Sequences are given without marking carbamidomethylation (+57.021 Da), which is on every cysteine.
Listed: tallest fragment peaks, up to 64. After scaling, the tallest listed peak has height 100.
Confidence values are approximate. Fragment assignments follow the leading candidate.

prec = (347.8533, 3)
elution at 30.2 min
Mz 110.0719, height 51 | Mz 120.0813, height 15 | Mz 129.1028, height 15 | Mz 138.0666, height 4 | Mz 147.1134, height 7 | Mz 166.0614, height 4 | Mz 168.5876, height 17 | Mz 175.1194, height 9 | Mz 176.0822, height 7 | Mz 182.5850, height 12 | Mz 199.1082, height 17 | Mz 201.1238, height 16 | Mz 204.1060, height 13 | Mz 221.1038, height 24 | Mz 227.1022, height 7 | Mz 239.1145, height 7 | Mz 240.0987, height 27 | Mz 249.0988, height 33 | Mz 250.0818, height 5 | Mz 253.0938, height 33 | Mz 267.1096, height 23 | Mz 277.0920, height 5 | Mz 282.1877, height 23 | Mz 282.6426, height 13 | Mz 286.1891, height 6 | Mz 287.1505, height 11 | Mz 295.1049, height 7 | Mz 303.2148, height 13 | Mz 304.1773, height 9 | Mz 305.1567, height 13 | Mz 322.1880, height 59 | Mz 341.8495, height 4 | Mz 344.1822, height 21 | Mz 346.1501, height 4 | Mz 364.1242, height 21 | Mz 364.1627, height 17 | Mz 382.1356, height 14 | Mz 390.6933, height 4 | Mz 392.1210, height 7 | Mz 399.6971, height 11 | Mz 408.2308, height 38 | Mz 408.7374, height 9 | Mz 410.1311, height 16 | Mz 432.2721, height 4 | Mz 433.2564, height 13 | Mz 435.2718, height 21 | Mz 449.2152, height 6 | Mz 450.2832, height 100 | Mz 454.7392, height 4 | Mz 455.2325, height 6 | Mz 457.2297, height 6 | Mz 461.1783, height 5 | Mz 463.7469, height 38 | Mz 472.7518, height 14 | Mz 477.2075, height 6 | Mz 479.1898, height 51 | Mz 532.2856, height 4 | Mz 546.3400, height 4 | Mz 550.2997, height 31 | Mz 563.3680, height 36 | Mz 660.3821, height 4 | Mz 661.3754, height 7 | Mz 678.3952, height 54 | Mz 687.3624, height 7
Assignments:
147.1134 → y1+
303.2148 → y2+
450.2832 → y3+
563.3680 → y4+
282.1877 → y4++
678.3952 → y5+
408.2308 → y6++
472.7518 → y7++
227.1022 → b2+
364.1627 → b3+
182.5850 → b3++
479.1898 → b4+
240.0987 → b4++
129.1028 → y1-H2O+
286.1891 → y2-NH3+
432.2721 → y3-H2O+
433.2564 → y3-NH3+
546.3400 → y4-NH3+
660.3821 → y5-H2O+
463.7469 → y7-H2O++
346.1501 → b3-H2O+
461.1783 → b4-H2O+
199.1082 → a2+
341.8495 → precursor-H2O+++
239.1145 → int EH-CO
249.0988 → int EH-H2O
253.0938 → int HD
267.1096 → int EH
304.1773 → int FR
364.1242 → int EHD-H2O
382.1356 → int EHD
532.2856 → int DIFR
110.0719 → H immonium
120.0813 → F immonium
Best hit: PEHDIFRK, probability 99%
PTMs: none | Mass error: -2.2 ppm | Observed mass: 1040.538 Da | Order not fixed by the main ion series: none

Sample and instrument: This sample is of Homo sapiens origin. MS/MS fragmentation: HCD.